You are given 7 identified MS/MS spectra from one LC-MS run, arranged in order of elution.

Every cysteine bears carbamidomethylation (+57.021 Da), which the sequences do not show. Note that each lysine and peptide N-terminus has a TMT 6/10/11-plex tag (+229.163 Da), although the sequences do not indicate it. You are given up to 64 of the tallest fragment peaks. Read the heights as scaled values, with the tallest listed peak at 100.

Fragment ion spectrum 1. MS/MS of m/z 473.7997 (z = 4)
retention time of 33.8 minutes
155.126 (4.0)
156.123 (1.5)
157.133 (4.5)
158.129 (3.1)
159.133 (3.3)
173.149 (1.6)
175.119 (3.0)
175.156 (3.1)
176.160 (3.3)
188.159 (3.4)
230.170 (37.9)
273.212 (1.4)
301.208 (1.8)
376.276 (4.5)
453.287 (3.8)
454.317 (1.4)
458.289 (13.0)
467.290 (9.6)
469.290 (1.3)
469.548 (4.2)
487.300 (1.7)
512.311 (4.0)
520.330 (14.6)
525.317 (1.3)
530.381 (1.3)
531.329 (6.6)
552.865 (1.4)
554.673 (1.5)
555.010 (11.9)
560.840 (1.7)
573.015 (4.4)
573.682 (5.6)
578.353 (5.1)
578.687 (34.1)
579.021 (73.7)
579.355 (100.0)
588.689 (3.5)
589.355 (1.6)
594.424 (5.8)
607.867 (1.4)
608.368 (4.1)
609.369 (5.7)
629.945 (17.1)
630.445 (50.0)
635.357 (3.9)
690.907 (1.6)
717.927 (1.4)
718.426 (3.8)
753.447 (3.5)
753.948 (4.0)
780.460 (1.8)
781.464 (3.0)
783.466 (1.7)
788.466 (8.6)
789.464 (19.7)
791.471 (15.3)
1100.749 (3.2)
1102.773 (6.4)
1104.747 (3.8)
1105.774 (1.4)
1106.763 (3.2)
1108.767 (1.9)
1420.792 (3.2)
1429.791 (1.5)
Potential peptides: {"AGGKAGKDSGK": 0.90}
Labelled peaks: [(230.170, "whole tag"), (273.212, "a1+"), (301.208, "b1+"), (376.276, "y1+"), (458.289, "b8+++"), (469.548, "prec-NH3++++"), (487.300, "b9+++"), (520.330, "y3+"), (525.317, "y6++"), (531.329, "y10+++"), (560.840, "y7++"), (635.357, "y4+")]

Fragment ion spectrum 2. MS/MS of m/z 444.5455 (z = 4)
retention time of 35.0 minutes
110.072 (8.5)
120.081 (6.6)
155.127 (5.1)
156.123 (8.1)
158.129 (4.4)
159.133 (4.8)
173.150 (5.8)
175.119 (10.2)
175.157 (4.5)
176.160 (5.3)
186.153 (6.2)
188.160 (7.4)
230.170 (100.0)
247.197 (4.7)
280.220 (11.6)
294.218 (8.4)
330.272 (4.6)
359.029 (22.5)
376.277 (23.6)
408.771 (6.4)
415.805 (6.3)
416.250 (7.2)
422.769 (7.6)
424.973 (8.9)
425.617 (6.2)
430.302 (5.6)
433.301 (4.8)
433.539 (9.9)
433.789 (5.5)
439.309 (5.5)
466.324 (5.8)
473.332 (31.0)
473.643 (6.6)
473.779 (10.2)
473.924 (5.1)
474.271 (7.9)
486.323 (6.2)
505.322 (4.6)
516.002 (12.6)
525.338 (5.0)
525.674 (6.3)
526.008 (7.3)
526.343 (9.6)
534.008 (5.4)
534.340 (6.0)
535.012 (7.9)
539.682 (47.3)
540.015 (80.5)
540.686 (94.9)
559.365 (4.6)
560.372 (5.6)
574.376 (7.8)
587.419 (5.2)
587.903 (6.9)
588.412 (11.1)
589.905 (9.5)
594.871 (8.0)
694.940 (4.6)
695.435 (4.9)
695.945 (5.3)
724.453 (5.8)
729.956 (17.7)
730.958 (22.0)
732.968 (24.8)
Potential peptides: {"KQEKTPK": 0.90}
Labelled peaks: [(230.170, "whole tag"), (294.218, "b1++"), (376.277, "y1+"), (422.769, "b3++"), (466.324, "y4++"), (473.332, "y2+"), (574.376, "y3+"), (594.871, "y6++")]

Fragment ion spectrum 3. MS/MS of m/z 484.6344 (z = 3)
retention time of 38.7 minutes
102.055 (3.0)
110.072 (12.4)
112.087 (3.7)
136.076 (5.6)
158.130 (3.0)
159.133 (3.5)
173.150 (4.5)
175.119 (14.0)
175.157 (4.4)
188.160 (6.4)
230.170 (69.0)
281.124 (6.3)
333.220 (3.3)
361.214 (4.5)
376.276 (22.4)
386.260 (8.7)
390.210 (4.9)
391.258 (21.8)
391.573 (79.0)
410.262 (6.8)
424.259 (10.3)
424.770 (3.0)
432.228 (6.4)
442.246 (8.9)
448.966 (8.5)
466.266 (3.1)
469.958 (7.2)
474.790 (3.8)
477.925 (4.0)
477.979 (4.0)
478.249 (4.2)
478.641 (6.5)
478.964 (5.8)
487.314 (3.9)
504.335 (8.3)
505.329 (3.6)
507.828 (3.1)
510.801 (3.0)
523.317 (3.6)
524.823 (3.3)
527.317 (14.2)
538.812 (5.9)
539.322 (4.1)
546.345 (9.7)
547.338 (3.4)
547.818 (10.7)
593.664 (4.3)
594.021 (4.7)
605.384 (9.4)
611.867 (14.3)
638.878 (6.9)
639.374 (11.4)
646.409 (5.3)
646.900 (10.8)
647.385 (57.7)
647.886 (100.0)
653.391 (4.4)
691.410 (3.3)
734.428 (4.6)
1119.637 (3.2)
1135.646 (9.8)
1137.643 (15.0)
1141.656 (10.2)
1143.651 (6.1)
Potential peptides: {"EKMTAGK": 0.90}
Labelled peaks: [(102.055, "E immonium"), (230.170, "whole tag"), (376.276, "y1+"), (424.259, "b3++"), (466.266, "b4-NH3++"), (478.964, "prec-NH3+++"), (487.314, "y3-NH3+"), (504.335, "y3+"), (538.812, "b6++"), (547.338, "y6++"), (605.384, "y4+")]

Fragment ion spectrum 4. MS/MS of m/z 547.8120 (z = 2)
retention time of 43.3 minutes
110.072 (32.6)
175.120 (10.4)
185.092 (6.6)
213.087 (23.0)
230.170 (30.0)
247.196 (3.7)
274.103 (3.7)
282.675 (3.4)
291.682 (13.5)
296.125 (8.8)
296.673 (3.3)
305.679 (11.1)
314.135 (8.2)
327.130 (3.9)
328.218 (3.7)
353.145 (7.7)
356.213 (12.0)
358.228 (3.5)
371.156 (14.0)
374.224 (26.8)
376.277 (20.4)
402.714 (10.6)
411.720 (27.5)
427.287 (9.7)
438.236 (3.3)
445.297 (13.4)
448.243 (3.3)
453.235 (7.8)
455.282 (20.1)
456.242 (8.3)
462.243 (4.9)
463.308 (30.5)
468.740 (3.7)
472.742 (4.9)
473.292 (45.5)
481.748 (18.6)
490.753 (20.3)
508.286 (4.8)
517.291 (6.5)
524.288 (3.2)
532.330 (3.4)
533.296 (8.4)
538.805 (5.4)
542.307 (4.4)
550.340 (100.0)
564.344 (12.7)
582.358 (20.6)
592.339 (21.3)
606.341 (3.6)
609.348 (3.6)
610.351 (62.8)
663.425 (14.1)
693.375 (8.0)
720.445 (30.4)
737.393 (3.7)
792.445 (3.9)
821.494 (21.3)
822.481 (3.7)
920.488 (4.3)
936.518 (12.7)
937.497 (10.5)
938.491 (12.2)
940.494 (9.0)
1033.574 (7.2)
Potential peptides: {"QTFSVQR": 0.90}
Labelled peaks: [(175.120, "y1+"), (230.170, "whole tag"), (358.228, "b1+"), (538.805, "prec-H2O++"), (606.341, "b3+"), (693.375, "b4+"), (737.393, "y6+"), (792.445, "b5+")]

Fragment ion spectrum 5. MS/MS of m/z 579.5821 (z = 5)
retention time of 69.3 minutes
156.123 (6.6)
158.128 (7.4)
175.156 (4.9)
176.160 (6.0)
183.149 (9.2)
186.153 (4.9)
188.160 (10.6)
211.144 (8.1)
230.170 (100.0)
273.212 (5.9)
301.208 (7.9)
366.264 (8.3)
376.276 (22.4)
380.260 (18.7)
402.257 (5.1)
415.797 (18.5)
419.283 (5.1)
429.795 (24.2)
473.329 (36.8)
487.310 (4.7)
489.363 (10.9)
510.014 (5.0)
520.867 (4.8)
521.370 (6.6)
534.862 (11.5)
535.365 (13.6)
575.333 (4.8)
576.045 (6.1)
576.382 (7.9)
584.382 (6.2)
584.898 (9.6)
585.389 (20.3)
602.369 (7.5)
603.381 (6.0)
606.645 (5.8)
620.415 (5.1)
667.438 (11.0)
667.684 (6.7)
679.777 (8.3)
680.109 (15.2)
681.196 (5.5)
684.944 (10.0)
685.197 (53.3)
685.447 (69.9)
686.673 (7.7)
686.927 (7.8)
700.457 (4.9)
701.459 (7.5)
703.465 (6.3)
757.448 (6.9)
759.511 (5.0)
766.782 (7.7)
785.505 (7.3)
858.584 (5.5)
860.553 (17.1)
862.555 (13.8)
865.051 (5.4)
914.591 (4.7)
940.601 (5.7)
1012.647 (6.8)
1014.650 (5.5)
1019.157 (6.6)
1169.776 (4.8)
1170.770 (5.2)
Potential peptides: {"ATKVPLVAEKPLKEPK": 0.99}
Labelled peaks: [(230.170, "whole tag"), (273.212, "a1+"), (301.208, "b1+"), (376.276, "y1+"), (380.260, "b3++"), (402.257, "b2+"), (429.795, "b4++"), (473.329, "y2+"), (534.862, "b6++"), (535.365, "b6++ M+1"), (576.382, "y9+++"), (585.389, "y6++"), (602.369, "y3+"), (759.511, "b3+"), (858.584, "b4+"), (1169.776, "y6+"), (1170.770, "y6+ M+1")]

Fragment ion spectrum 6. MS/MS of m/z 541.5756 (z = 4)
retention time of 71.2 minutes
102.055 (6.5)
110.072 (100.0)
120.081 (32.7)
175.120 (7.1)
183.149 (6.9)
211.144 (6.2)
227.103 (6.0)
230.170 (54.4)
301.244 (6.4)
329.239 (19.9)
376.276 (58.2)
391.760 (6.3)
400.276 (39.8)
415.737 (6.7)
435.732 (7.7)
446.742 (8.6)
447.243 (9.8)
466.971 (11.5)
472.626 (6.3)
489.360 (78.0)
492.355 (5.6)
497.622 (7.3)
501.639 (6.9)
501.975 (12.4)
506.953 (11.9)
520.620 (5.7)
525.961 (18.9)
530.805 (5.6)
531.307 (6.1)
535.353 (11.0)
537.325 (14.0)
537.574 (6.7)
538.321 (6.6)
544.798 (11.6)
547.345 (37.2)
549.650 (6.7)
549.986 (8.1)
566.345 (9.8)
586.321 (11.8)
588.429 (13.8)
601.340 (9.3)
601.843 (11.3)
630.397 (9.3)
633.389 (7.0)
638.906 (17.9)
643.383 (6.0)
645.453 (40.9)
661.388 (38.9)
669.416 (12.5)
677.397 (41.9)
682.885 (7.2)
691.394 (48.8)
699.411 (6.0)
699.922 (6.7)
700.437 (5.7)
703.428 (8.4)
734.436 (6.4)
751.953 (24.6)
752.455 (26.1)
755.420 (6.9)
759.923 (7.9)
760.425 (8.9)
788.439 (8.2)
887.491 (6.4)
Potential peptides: {"VAFNPEQRPLHGVLK": 0.99}
Labelled peaks: [(102.055, "E immonium"), (110.072, "H immonium"), (120.081, "F immonium"), (183.149, "int. PL-CO"), (211.144, "int. PL"), (227.103, "int. PE"), (230.170, "whole tag"), (301.244, "a1+"), (329.239, "b1+"), (376.276, "y1+"), (391.760, "y5++"), (400.276, "b2+"), (489.360, "y2+"), (501.639, "y11+++"), (501.975, "y11+++ M+1"), (506.953, "b11+++"), (525.961, "b12+++"), (537.325, "prec-NH3++++"), (537.574, "prec-NH3++++ M+1"), (547.345, "b3+"), (586.321, "b8++"), (588.429, "y3+"), (630.397, "y9-NH3++"), (633.389, "a4+"), (638.906, "y9++"), (643.383, "b4-H2O+"), (645.453, "y4+"), (661.388, "b4+"), (682.885, "b10-NH3++"), (691.394, "b10++"), (703.428, "y10++"), (751.953, "y11++"), (752.455, "y11++ M+1"), (759.923, "b11++"), (760.425, "b11++ M+1"), (788.439, "b12++"), (887.491, "b6+")]

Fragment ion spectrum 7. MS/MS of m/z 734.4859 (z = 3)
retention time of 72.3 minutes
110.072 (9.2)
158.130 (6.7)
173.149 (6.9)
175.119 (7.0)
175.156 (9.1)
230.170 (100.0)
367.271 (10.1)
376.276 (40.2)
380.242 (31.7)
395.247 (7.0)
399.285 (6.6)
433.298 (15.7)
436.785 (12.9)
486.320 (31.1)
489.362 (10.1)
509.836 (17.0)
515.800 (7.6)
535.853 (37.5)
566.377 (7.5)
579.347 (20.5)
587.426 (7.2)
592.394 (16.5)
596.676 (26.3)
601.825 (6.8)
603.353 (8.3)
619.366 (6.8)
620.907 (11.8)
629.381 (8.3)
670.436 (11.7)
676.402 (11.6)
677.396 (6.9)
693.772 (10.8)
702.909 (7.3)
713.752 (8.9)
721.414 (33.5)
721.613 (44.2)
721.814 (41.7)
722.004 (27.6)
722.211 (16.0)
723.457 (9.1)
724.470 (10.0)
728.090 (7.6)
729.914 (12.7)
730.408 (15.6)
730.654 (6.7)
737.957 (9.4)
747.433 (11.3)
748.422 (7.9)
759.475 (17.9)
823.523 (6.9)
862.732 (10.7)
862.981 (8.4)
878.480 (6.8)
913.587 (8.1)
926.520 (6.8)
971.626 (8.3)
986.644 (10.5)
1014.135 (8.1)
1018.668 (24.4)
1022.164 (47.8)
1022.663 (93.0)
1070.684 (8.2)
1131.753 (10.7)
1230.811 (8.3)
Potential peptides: {"GKDIVVLGVEKK": 0.98}
Labelled peaks: [(230.170, "whole tag"), (367.271, "y2++"), (376.276, "y1+"), (380.242, "b3++"), (436.785, "b4++"), (486.320, "b5++"), (509.836, "y5++"), (535.853, "b6++"), (566.377, "y6++"), (592.394, "b7++"), (620.907, "b8++"), (670.436, "b9++"), (759.475, "b3+"), (913.587, "b11++"), (971.626, "b5+"), (1018.668, "y5+"), (1070.684, "b6+"), (1131.753, "y6+"), (1230.811, "y7+")]

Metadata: Origin (species): Mus musculus. FACS-sorted Lin- Sca1- Kit+ cells; RIPA lysis, methanol-chloroform precipitation, TCEP/iodoacetamide, trypsin; TMT 6-plex labelling, offline C18 reversed-phase fractionation into 10 pools; nanoLC C18, Q Exactive Plus, top-20 DDA HCD. The sample: material: bone marrow myeloid progenitor cells (Lineage- Sca1- Kit+); genotypes mixed: control (Elp3 floxed) and Elp3-deficient (Elp3 floxed vav-iCre), 3 each. Digestion enzyme: trypsin.